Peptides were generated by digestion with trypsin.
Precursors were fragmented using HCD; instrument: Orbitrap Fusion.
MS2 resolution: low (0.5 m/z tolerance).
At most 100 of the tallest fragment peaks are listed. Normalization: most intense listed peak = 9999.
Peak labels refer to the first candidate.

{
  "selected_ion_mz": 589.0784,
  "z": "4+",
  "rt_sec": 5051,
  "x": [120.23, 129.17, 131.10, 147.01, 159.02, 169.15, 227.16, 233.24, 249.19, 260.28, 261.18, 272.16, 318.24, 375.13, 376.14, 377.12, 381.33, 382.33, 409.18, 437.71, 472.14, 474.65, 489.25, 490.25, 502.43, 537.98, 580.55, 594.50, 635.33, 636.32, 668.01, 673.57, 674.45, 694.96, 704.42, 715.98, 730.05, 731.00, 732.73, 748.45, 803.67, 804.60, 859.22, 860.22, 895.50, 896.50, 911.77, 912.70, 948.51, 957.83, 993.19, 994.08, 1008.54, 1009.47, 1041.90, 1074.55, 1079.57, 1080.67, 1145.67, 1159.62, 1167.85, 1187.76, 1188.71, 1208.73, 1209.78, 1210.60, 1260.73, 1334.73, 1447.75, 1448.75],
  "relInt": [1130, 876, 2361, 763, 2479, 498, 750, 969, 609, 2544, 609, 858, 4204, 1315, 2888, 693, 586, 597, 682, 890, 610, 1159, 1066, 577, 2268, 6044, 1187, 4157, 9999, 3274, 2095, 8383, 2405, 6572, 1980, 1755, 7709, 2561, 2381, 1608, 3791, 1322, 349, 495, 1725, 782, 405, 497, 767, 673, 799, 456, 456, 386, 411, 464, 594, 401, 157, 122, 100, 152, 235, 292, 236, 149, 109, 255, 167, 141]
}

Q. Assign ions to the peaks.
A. y(5) = 635.33; b(13)++ = 673.57; y(12)++ or b(14)++ = 730.05; y(18)+++ = 694.96; y(5)++ = 318.24; b(15)++ = 803.67; y(5) 13C = 636.32; y(2) = 260.28; b(2) = 159.02; y(19)+++ = 732.73; a(2) = 131.10; y(7) or b(9) = 895.50; y(6) = 748.45; y(3) = 375.13; Imm-F = 120.23; y(1)-H2O = 129.17; b(3) = 272.16; y(17)++ = 993.19; y(16)-H2O++ = 948.51; y(1) = 147.01; y(16)++ = 957.83; y(9) = 1079.57; b(16)++ = 860.22; y(8) = 1008.54; y(9) 13C = 1080.67; y(10) = 1208.73; y(10) 13C = 1209.78; b(11) = 1145.67

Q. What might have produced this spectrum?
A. SALPALGREHLEALFLPYDLK
Match confidence: high

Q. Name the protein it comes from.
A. RNA cytidine acetyltransferase (Nat10, Q8K224), residues 803 to 823.